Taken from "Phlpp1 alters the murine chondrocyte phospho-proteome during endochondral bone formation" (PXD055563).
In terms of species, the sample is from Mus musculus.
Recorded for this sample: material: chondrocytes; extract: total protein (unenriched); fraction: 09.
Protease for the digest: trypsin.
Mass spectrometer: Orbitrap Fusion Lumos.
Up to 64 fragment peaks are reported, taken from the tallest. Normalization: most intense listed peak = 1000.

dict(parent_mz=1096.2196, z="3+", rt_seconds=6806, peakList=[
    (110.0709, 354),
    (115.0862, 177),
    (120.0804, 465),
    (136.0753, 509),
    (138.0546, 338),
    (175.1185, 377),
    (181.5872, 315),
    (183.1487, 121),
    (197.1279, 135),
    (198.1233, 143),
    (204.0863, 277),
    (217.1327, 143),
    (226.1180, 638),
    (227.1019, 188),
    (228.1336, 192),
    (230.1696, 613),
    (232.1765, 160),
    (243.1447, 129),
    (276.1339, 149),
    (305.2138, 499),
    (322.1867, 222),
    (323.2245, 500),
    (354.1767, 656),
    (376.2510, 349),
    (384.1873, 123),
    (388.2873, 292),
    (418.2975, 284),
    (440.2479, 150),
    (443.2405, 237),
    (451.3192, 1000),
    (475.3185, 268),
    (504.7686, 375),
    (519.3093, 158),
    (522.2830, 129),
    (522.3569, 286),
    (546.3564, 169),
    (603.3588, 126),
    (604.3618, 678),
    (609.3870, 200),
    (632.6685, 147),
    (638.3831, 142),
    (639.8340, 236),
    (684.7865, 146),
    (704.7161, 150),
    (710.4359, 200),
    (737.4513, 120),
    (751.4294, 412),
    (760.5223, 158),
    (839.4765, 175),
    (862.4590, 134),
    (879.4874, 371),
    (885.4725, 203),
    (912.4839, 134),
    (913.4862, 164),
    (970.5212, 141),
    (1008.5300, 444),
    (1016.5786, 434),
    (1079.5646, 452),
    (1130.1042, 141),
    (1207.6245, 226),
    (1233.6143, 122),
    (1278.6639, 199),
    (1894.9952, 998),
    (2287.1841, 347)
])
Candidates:
1) (tmtpro)-AVEFQEAQAYADDNSLLFMETSAK(tmtpro) (0.99)
Molecular formula: C133[13C]14H226N30[15N]4O48S | Calculated mass: 3285.6361 Da | Matched intensity: 38% | Bonds covered: 15 of 23 | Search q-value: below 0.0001 | Source protein: Ras-related protein Rab-5C (Rab5c, P35278) | Location: 143-166 | Protein's organism: Mus musculus | Neutral mass: 3285.637 Da | Order not fixed by the main ion series: Y10-F18
Ion assignments: 451.3192 = y1 | 604.3618 = b3 | 136.0753 = immonium Y | 305.2138 = whole tag | 120.0804 = immonium F | 1079.5646 = b7 | 1008.5300 = b6 | 751.4294 = b4 | 879.4874 = b5 | 376.2510 = b1 | 522.3569 = y2 | 475.3185 = b2 | 1207.6245 = b8 | 710.4359 = y4 | 609.3870 = y3 | 1278.6639 = b9 | 839.4765 = y5 | 970.5212 = y6 | 862.4590 = b5-NH3